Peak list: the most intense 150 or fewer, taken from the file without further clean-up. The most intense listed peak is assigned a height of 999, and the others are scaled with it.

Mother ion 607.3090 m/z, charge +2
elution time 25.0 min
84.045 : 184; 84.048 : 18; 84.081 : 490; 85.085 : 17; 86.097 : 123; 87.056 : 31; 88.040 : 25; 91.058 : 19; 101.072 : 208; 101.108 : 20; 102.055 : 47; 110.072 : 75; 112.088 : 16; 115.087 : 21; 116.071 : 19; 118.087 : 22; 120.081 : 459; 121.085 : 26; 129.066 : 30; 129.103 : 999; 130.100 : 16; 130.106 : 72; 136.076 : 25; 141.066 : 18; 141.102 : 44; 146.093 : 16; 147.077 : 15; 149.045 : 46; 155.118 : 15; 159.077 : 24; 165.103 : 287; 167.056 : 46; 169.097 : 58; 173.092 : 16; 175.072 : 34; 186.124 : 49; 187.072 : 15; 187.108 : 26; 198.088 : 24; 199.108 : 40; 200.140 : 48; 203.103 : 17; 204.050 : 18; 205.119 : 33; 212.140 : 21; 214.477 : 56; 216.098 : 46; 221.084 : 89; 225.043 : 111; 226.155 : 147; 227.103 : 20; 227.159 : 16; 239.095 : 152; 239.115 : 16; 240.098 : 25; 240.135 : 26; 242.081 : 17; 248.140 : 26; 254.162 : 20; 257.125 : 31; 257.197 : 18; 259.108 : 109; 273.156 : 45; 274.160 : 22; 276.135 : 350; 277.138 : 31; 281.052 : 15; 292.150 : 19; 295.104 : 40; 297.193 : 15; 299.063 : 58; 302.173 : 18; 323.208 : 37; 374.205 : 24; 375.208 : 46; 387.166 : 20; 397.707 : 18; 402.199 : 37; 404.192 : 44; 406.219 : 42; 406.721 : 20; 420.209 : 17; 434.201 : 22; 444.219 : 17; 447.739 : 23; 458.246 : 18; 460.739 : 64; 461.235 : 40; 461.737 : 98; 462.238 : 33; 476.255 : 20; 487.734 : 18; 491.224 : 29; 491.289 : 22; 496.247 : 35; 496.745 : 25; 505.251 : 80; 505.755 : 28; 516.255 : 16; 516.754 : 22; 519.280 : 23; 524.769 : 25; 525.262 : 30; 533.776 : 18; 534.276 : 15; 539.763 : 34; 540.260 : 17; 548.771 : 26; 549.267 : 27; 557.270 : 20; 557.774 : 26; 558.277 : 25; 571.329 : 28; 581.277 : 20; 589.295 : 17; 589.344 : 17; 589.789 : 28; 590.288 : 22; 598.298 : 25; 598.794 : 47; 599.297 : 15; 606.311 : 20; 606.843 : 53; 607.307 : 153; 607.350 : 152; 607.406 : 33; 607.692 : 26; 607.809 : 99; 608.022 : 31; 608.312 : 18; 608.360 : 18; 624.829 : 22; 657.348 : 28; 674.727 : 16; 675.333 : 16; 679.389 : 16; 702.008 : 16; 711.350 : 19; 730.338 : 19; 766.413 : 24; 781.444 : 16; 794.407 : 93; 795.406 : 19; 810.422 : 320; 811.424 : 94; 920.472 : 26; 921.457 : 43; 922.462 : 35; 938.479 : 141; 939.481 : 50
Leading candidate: FQQPRHQSSV
Match probability: 99%
Other candidates: none
Formula: C52H80N18O16; Precursor error: +2.9 ppm; Cleavages seen: 8 of 9; Precursor neutral mass: 1212.603 Da
Peaks accounted for: {"118.087": "y1", "205.119": "y2", "292.150": "y3", "420.209": "y4", "557.270": "y5", "810.422": "y7", "938.479": "y8", "533.776": "y9²⁺", "276.135": "b2", "404.192": "b3", "657.348": "b5", "794.407": "b6", "397.707": "b6²⁺", "461.737": "b7²⁺", "505.251": "b8²⁺", "548.771": "b9²⁺", "187.108": "y2-H2O", "402.199": "y4-H2O", "920.472": "y8-H2O", "921.457": "y8-NH3", "460.739": "y8-H2O²⁺", "461.235": "y8-NH3²⁺", "524.769": "y9-H2O²⁺", "525.262": "y9-NH3²⁺", "259.108": "b2-NH3", "387.166": "b3-NH3", "496.247": "b8-H2O²⁺", "539.763": "b9-H2O²⁺", "248.140": "a2", "766.413": "a6", "598.298": "precursor-H2O²⁺", "598.794": "precursor-NH3²⁺", "607.307": "precursor²⁺", "519.280": "int QPRH", "606.311": "int PRHQS", "84.045": "Imm-Q-NH3", "101.072": "Imm-Q", "110.072": "Imm-H", "112.088": "Imm-R-NH3", "120.081": "Imm-F", "121.085": "Imm-F 13C", "277.138": "b2 13C", "462.238": "b7²⁺ 13C", "496.745": "b8-H2O²⁺ 13C", "505.755": "b8²⁺ 13C", "534.276": "y9²⁺ 13C", "599.297": "precursor-NH3²⁺ 13C", "795.406": "b6 13C", "811.424": "y7 13C", "922.462": "y8-NH3 13C", "939.481": "y8 13C"}

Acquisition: The material is from Homo sapiens. Conditions of this sample: strain: HAP1; material: cultured cells; extract: HLA class I immunopeptides (W6/32 immunoprecipitation). Was there a digestion step? No, the peptides were measured without protease treatment. Recorded with HCD fragmentation (instrument: Q Exactive HF).